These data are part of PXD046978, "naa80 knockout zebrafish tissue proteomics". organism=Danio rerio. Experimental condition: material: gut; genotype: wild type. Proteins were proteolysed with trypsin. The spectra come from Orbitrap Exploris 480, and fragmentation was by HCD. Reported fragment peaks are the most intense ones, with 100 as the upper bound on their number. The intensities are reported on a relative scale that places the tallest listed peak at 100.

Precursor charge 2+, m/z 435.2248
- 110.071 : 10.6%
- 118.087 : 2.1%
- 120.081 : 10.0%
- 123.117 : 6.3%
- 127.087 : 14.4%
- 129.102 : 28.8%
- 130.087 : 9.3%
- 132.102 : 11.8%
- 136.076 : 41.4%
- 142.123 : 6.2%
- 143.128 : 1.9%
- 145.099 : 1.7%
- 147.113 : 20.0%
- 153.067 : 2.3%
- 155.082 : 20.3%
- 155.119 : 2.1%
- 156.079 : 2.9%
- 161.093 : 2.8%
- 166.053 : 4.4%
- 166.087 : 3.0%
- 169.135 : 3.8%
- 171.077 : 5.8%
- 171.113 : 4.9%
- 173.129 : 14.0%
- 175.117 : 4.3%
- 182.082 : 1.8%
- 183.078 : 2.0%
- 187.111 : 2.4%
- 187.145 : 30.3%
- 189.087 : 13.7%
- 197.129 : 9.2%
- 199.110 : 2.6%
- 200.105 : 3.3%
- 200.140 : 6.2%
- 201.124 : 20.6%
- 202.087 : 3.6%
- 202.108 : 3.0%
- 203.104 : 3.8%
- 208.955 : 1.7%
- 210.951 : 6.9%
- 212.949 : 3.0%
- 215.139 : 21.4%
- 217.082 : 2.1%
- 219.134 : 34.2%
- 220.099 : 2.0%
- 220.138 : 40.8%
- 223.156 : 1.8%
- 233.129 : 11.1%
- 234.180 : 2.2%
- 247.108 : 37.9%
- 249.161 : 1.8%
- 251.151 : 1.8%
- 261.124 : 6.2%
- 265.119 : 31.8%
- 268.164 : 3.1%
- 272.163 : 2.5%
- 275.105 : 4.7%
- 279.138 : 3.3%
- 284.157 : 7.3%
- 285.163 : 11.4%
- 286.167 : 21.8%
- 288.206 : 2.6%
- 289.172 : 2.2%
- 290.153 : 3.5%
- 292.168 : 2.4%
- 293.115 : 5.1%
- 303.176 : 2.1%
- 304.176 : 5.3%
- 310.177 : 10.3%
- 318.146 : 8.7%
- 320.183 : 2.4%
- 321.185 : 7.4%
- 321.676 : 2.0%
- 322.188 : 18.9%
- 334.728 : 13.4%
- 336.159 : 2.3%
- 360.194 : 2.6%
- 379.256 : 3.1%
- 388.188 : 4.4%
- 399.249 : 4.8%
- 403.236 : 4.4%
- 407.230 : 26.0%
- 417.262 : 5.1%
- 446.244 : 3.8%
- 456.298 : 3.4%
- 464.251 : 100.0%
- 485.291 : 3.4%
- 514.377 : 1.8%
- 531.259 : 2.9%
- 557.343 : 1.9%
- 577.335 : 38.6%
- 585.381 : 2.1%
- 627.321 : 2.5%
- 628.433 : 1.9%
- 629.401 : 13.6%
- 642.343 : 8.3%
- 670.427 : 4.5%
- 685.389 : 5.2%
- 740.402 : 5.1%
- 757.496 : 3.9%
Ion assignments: 464.25 = y4; 136.08 = Imm-Y; 577.34 = y5; 265.12 = a2; 129.10 = y1-H2O; 407.23 = y3; 147.11 = y1; 310.18 = y2; 130.09 = y1-NH3; 318.15 = int. GPY; 293.12 = b2; 740.40 = y6; 275.11 = b2-H2O; 388.19 = b3-H2O; 446.24 = y4-H2O; 268.16 = int. LGP; 292.17 = y2-H2O; 289.17 = y5++
Peptide candidates: {"EYLGPYK": "almost certain"}
Modifications: none; Molecular formula: C42H60N8O12; Calculated mass: 868.4331 Da; Precursor mass error: +2.3 ppm; Bond coverage: 6 of 6; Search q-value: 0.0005; Order not shown by the fragments: none